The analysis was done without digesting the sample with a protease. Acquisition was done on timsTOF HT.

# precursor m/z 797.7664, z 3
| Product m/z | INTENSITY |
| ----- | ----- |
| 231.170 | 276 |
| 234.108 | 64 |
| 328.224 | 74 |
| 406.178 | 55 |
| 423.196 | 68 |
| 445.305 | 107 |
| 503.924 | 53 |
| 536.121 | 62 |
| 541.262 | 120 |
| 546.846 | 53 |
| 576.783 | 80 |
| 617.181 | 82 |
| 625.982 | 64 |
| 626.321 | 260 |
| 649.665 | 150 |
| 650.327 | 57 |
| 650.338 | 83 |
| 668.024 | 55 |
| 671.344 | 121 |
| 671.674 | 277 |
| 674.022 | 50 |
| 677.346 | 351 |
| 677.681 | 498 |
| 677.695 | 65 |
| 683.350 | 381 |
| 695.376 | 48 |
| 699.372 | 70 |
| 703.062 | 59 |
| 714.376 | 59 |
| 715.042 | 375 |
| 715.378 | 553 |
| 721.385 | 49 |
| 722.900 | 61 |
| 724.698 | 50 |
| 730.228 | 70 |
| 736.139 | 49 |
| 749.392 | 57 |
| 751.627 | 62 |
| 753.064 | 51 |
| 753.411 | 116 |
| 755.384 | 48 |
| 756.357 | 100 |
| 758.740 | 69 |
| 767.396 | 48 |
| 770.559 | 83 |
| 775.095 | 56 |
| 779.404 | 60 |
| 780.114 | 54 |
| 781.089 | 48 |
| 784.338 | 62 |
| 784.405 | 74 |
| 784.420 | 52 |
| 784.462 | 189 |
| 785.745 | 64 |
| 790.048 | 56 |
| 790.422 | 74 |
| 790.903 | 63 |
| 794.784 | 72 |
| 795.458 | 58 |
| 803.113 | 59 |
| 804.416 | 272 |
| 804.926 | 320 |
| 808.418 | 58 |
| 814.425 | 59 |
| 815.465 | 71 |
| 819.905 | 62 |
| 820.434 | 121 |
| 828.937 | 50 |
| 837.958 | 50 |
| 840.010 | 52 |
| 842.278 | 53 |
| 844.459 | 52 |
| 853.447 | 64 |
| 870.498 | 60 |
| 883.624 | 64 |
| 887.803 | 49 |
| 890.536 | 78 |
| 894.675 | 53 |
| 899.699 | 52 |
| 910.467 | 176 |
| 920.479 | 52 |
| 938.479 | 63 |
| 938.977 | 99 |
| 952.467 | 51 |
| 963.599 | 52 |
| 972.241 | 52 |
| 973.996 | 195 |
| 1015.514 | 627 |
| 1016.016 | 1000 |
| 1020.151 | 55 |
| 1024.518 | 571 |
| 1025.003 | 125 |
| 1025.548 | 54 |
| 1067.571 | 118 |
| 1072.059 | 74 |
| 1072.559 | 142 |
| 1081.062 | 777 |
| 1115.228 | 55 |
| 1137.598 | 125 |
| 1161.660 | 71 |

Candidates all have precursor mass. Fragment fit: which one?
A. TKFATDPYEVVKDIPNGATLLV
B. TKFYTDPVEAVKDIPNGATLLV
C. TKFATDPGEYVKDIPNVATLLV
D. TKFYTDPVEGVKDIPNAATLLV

Choice B, TKFYTDPVEAVKDIPNGATLLV. Counting the matched b and y ions gives 11 for A, 14 for B, 7 for C and 11 for D.

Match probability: 99%
Labelled peaks: 231.17 = y2; 445.31 = y4; 784.46 = y8; 721.39 = y20+++; 756.36 = b6; 952.47 = b8; 541.26 = b9++; 576.78 = b10++; 626.32 = b11++; 804.42 = b14++; 938.48 = b17++; 974.00 = b18++; 1024.52 = b19++; 1081.06 = b20++; 1137.60 = b21++; 1015.51 = b19-H2O++; 1016.02 = b19-NH3++; 1072.06 = b20-H2O++; 1072.56 = b20-NH3++; 328.22 = internal-TLL; 938.98 = b17++ M+1